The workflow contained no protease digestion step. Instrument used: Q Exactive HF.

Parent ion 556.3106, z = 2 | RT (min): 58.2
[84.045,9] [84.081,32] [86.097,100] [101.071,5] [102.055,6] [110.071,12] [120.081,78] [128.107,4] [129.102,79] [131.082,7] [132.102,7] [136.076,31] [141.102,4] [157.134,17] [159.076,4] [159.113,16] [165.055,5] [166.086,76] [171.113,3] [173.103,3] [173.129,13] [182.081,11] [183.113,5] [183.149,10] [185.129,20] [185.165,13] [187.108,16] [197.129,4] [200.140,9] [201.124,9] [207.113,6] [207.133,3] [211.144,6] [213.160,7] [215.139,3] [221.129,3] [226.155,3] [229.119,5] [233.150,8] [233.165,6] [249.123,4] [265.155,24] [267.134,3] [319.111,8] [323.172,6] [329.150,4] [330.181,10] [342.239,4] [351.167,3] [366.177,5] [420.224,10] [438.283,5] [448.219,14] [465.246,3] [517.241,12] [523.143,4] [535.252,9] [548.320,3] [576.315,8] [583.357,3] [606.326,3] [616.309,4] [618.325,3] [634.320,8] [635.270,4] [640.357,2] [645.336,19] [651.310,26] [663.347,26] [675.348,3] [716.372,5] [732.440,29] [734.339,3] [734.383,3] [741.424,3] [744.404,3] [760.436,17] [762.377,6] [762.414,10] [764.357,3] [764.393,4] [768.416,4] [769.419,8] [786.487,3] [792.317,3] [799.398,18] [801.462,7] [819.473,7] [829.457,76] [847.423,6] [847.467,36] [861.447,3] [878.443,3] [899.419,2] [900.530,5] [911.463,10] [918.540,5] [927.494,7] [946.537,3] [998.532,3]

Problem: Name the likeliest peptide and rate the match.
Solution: {"LAKSKGFDVF": "99%"}

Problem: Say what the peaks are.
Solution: imm. K-NH3 at 84.081, imm. L/I at 86.097, imm. F at 120.081, a2+ at 157.134, y1+ at 166.086, b2+ at 185.129, AK internal at 200.140, y2+ at 265.155, SKGF internal at 420.224, KGFD internal at 448.219, b7+ at 732.440, y7+ at 799.398, a8+ at 819.473, b8-H2O+ at 829.457, b8+ at 847.467, a9+ at 918.540, y8+ at 927.494, b9+ at 946.537, y9+ at 998.532

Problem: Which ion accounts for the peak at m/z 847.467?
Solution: You are looking at b8+ at m/z 847.467, which corresponds to the first 8 residues (LAKSKGFD), charge 1+.